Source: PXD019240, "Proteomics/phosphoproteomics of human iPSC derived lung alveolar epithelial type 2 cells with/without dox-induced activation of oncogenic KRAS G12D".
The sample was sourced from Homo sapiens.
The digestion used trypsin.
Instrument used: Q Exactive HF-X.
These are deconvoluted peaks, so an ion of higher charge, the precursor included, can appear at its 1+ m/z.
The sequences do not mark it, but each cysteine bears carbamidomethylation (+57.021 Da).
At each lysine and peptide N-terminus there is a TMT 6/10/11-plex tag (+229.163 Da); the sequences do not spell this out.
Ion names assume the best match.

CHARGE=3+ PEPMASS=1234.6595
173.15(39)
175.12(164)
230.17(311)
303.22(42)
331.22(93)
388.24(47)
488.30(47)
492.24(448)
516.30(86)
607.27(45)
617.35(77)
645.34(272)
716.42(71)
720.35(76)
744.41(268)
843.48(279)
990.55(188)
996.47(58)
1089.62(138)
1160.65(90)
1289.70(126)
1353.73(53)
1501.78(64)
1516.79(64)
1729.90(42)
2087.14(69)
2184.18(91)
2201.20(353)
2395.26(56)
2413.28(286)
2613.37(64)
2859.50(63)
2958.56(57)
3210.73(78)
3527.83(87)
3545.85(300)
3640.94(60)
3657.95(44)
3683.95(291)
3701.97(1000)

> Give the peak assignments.
175.12	y1
230.17	intact tag
303.22	a1
331.22	b1
388.24	b2
488.30	a3
492.24	y4
516.30	b3
607.27	y5
617.35	a4
645.34	b4
716.42	a5
720.35	y6
744.41	b5
843.48	b6
990.55	b7
996.47	y8
1089.62	b8
1160.65	b9
1289.70	b10
1353.73	y9
1501.78	b12
1516.79	y10
1729.90	y12
2087.14	b15
2184.18	y14-NH3
2201.20	y14
2395.26	y16-H2O
2413.28	y16
2613.37	y18
2859.50	y20
2958.56	y21
3210.73	b22
3527.83	b25
3701.97	precursor

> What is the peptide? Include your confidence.
TGQEVVFVAEPDNKNVYKFELDTSER
Confidence: 99%